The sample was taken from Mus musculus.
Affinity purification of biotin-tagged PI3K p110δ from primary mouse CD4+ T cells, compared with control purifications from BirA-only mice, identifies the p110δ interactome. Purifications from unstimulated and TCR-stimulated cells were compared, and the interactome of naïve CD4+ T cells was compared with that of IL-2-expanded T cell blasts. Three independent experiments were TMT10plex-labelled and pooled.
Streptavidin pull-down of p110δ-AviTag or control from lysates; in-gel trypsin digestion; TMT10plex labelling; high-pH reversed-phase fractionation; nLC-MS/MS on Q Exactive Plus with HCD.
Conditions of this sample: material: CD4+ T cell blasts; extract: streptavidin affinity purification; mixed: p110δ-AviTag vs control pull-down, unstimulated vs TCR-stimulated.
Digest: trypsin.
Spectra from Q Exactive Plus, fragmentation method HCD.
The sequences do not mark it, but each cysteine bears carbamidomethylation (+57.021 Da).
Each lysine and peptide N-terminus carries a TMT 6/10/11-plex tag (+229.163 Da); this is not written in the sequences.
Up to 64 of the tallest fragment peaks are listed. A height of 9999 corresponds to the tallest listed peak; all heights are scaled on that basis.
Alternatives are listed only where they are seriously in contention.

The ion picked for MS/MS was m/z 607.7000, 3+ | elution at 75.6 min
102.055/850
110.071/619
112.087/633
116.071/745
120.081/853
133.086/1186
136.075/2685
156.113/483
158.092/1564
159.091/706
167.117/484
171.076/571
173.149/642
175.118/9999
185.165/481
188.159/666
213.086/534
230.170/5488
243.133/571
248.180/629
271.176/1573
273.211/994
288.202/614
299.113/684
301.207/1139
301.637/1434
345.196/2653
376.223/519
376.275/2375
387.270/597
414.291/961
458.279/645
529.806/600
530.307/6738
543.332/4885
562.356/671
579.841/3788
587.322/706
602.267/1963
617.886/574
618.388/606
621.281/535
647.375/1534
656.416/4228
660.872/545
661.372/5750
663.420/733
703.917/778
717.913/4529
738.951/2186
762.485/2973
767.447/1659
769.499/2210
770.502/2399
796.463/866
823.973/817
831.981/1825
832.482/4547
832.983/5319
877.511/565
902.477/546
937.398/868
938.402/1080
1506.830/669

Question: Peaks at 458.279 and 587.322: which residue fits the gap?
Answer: The peaks are 129.043 apart, matching glutamate (E) with residue mass 129.043.

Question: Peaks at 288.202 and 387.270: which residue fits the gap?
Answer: The gap equals 99.068 and corresponds to valine (V), which has a residue mass of 99.068.

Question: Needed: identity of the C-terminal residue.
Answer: R, that is, arginine.

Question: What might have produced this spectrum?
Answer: DLEKDVYLVIR, very strong, 99%

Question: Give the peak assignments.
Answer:
imm(E) 102.055
imm(R-NH3) 112.087
imm(Y) 136.075
y1-NH3 158.092
y1 175.118
tag ion 230.170
int(LE) 243.133
y2-NH3 271.176
y2 288.202
b1 345.196
int(VYL) 376.223
y3 387.270
b2 458.279
b5^2 530.307
b6^2 579.841
b3 587.322
y8^2 617.886
y8^2 13C 618.388
b7^2 661.372
y5 663.420
b8^2 717.913
y10^2 738.951
y6 762.485
b9^2 767.447
y7 877.511